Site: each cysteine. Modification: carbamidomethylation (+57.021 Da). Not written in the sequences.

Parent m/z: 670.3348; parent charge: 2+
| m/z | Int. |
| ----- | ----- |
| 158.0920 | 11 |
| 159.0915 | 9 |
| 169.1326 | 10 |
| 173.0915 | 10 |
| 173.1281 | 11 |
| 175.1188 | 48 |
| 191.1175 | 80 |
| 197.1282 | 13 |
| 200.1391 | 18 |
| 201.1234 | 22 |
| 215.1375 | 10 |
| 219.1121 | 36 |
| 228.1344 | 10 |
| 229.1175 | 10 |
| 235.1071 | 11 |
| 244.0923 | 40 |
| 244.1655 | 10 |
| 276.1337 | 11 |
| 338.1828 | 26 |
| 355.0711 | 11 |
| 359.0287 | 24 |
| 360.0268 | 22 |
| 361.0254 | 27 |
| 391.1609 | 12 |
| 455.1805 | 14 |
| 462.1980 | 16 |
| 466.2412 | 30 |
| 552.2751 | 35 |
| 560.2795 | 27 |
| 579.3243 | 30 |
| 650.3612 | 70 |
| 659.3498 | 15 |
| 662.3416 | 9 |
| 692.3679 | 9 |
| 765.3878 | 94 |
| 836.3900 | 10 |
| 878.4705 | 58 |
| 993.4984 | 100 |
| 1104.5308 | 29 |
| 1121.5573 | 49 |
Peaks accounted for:
175.1188,y1 +R
338.1828,y2 +Y
466.2412,y3 +Q
579.3243,y4 +L
650.3612,y5 +A
765.3878,y6 +D
878.4705,y7 +L
993.4984,y8 +D
1121.5573,y9 +Q
219.1121,b2 +AF
462.1980,b4 +QD
158.0920,y1-NH3
1104.5308,y9-NH3
552.2751,y9-H2O(2+)
191.1175,a2
201.1234,internal-DL-CO
229.1175,internal-DL
244.0923,internal-QD
276.1337,internal-FQ
391.1609,internal-FQD
Candidates, best first:
#1 AFQDLDALQYR | 99%
Calculated monoisotopic mass: 1338.6568 Da
Matched intensity: 74%
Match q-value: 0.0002
Observed mass: 1338.655 Da

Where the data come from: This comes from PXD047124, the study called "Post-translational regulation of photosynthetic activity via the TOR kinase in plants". Sample source (organism): Nicotiana benthamiana. Proteins were digested with trypsin. Acquisition: HCD on Q Exactive.